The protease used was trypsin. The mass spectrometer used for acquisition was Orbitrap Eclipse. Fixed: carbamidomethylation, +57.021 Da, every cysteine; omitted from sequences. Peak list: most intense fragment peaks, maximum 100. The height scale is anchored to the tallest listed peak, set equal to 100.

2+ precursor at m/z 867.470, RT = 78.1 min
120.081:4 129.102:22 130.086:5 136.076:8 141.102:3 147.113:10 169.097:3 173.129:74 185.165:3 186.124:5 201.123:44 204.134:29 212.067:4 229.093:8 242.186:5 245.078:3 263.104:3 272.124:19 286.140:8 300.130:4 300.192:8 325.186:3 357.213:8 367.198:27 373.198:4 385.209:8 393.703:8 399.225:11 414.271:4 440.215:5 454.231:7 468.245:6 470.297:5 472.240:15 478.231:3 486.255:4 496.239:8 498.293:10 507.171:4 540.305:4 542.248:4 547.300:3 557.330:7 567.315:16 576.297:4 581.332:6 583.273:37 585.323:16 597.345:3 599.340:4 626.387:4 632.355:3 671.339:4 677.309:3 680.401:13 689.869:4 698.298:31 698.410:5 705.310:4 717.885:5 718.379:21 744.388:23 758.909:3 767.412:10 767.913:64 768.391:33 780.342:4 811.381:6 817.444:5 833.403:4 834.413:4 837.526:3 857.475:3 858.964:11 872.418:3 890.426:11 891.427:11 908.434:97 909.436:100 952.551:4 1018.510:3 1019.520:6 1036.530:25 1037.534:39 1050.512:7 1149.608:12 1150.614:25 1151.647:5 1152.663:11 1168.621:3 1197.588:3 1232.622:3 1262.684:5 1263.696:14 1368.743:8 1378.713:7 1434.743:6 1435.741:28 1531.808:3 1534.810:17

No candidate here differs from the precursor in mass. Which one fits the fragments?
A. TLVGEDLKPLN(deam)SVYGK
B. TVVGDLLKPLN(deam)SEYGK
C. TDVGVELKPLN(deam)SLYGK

B

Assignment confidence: high
Fragment annotation: {"147.113": "y1", "204.134": "y2", "367.198": "y3", "496.239": "y4", "583.273": "y5", "698.298": "y6", "811.381": "y7", "908.434": "y8", "1036.530": "y9", "1149.608": "y10", "1434.743": "y13", "767.412": "y14++", "201.123": "b2", "300.192": "b3", "357.213": "b4", "472.240": "b5", "585.323": "b6", "698.410": "b7", "129.102": "y1-H2O", "130.086": "y1-NH3", "186.124": "y2-H2O", "478.231": "y4-H2O", "890.426": "y8-H2O", "454.231": "b5-H2O", "567.315": "b6-H2O", "680.401": "b7-H2O", "173.129": "a2", "557.330": "a6", "858.964": "precursor-NH3++", "242.186": "LK internal", "272.124": "VGD internal", "286.140": "GDL internal", "385.209": "VGDL internal", "399.225": "GDLL internal", "470.297": "DLLK internal", "542.248": "PLN(deam)SE internal", "705.310": "PLN(deam)SEY internal", "136.076": "imm. Y", "891.427": "y8-H2O isotope", "909.436": "y8 isotope"}